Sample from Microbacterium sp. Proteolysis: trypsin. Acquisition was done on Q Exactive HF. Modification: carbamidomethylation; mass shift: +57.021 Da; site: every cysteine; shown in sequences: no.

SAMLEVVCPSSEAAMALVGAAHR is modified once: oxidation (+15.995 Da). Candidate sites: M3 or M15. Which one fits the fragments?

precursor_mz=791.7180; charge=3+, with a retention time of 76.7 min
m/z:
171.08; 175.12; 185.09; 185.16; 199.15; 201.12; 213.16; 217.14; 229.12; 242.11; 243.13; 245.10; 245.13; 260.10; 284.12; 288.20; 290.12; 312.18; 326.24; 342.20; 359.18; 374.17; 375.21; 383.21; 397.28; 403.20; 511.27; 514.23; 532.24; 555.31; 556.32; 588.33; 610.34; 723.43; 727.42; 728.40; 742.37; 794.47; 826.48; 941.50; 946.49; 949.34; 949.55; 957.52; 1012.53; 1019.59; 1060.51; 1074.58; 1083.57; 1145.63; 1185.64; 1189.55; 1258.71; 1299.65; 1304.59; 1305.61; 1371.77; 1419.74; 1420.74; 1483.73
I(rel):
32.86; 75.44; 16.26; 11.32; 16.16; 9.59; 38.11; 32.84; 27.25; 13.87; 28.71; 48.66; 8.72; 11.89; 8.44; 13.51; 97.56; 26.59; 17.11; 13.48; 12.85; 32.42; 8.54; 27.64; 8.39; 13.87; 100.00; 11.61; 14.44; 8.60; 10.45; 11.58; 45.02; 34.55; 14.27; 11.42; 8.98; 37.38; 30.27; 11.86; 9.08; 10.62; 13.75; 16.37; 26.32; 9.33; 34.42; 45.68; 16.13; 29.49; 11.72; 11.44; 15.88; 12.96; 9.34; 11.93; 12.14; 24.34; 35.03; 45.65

Fits M15, not M3: b3 at 290.12, y10 at 1012.53 and y15 at 1483.73. Result: site M15, SAMLEVVCPSSEAAM(ox)ALVGAAHR.

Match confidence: 99%
Fragment ions:
175.12	y1
185.09	internal PS
185.16	internal LV-CO
199.15	internal VV
201.12	internal EV-CO
213.16	internal LV
217.14	internal ML-CO
229.12	internal EV
243.13	internal LE
245.13	internal ML
260.10	internal VC
290.12	b3
312.18	y2
342.20	internal LEV
359.18	internal VVC
374.17	internal MLE
375.21	a4
383.21	y3
403.20	b4
511.27	y5
514.23	b5-H2O
532.24	b5
610.34	y6
723.43	y7
742.37	y15++
794.47	y8
941.50	y9
1012.53	y10
1083.57	y11
1299.65	y13
1419.74	y15-CH4SO
1420.74	y15-CH4SO 13C
1483.73	y15